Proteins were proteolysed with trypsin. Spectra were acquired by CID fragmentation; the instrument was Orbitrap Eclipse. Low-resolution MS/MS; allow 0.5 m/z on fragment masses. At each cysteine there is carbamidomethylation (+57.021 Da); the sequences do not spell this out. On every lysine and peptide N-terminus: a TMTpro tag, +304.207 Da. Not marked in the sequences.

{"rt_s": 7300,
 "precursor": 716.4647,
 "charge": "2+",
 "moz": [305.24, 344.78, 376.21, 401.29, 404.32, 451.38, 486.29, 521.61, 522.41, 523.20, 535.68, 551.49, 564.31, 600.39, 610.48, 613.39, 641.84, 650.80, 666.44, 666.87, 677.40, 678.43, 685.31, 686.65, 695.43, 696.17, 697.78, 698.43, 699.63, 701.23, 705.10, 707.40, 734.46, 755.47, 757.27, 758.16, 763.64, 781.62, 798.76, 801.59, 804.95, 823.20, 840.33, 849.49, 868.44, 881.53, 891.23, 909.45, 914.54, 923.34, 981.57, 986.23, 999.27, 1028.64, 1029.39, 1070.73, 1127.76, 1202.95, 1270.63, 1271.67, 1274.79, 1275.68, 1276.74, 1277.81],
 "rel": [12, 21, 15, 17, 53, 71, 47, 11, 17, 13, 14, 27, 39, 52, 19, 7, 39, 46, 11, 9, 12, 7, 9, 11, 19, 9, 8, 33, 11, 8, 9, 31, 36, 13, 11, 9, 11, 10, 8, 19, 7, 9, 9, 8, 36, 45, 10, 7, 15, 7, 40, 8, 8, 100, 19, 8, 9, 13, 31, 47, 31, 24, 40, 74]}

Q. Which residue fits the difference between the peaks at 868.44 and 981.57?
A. A residue mass of 113.08, that of leucine or isoleucine (L/I), matches the observed gap of 113.13.

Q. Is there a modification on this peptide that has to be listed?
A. No modification to report.

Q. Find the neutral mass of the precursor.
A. It is 1430.915 Da, since (m/z − 1.00728) × 2 gives that value.

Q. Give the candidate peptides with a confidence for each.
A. VFFGLLK
Match probability: 99%

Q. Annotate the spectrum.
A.
y6	1028.64
y1	451.38
b1	404.32
y5	881.53
b6	981.57
y2	564.31
b5	868.44
y4	734.46
b3	698.43
parent-H2O++	707.40
a1	376.21
b4	755.47
y3	677.40
y3 iso1	678.43

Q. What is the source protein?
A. Transcription initiation factor TFIID subunit 5 (Taf5, Q8C092), residues 373 to 379.

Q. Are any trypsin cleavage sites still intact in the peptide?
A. None were missed.